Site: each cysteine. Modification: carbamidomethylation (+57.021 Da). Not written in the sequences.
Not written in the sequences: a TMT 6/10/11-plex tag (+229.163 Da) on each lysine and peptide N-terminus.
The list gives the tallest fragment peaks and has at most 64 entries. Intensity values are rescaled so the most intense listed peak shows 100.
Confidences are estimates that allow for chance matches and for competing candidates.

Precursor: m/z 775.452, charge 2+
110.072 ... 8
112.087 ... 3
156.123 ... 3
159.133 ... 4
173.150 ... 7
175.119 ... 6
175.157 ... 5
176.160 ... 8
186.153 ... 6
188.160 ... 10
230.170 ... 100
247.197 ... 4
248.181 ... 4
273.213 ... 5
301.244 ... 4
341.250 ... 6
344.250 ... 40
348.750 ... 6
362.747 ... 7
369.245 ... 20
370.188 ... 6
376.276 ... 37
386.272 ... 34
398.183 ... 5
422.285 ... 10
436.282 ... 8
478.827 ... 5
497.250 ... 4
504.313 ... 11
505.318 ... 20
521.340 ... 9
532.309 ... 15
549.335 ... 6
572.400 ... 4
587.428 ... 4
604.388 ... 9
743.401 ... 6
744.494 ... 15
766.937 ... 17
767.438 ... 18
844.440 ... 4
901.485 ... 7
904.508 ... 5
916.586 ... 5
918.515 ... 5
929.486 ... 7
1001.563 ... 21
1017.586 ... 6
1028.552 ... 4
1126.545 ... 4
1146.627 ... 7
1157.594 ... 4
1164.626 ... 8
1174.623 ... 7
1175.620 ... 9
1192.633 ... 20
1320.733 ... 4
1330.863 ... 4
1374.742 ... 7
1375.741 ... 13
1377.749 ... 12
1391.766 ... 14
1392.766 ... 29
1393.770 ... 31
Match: RYPGGWVEK
Conf.: 99%
Elemental formula: C67[13C]8H114N16[15N]2O17
Share of listed intensity explained: 48%
Species: Mus musculus
Interpreted peaks: y1 (376.276), y2 (505.318), y3 (604.388), y6 (904.508), y7 (1001.563), y8 (1164.626), b1 (386.272), b2 (549.335), b8 (1174.623), b2-NH3 (532.309), b5-NH3 (743.401), b6-NH3 (929.486), b7-NH3 (1028.552), b8-NH3 (1157.594), a2 (521.340), a8 (1146.627), p-NH3^2 (766.937), internal-PGGW (398.183), internal-PGGWV (497.250), imm(R-NH3) (112.087), cleaved tag (230.170), p-NH3^2 isotope (767.438), b8 isotope (1175.620)

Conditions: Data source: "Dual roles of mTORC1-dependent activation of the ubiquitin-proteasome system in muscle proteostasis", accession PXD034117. The biological material was derived from Mus musculus. Sample conditions: material: skeletal muscle. Enzyme used for proteolysis: trypsin. The mass spectrometer used for acquisition was Q Exactive HF.